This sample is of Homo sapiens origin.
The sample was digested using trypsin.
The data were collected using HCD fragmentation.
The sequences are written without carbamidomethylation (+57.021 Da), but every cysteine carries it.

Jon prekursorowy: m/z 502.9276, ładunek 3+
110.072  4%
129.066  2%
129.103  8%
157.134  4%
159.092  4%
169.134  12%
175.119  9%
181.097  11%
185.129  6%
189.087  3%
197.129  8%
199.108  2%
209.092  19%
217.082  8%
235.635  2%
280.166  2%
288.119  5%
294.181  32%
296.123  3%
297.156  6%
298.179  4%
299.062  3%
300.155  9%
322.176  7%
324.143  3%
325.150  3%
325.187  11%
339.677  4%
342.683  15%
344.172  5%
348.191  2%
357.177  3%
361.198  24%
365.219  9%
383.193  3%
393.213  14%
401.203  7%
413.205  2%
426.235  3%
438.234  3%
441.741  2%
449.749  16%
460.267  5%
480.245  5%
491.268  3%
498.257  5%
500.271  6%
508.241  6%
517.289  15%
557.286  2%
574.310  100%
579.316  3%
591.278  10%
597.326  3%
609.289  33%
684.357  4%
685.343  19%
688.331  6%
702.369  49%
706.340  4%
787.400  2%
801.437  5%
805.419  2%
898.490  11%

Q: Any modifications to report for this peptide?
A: Yes, the peptide carries cyclisation to pyroglutamate on the N-terminus.

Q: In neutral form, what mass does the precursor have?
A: Neutral mass = 3 × (m/z − 1.00728) = 1505.761 Da.

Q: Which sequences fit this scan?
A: [-17.0265]-QPLADTPVQGGVWR (99%)

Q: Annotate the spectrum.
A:
175.12	y1
361.20	y2
460.27	y3
517.29	y4
574.31	y5
702.37	y6
801.44	y7
898.49	y8
449.75	y8(2+)
500.27	y9(2+)
209.09	b2
322.18	b3
393.21	b4
508.24	b5
609.29	b6
706.34	b7
344.17	y2-17
557.29	y5-17
685.34	y6-17
491.27	y9-18(2+)
591.28	b6-18
688.33	b7-18
787.40	b8-18
181.10	a2
294.18	a3
365.22	a4
480.25	a5
157.13	internal LA-28
169.13	internal PV-28
185.13	internal LA
189.09	internal DT-28
197.13	internal PV
199.11	internal TP
217.08	internal DT
288.12	internal ADT
300.16	internal LAD
325.19	internal PVQ
401.20	internal LADT
413.21	internal DTPV
426.24	internal TPVQ
498.26	internal PLADT
159.09	immonium W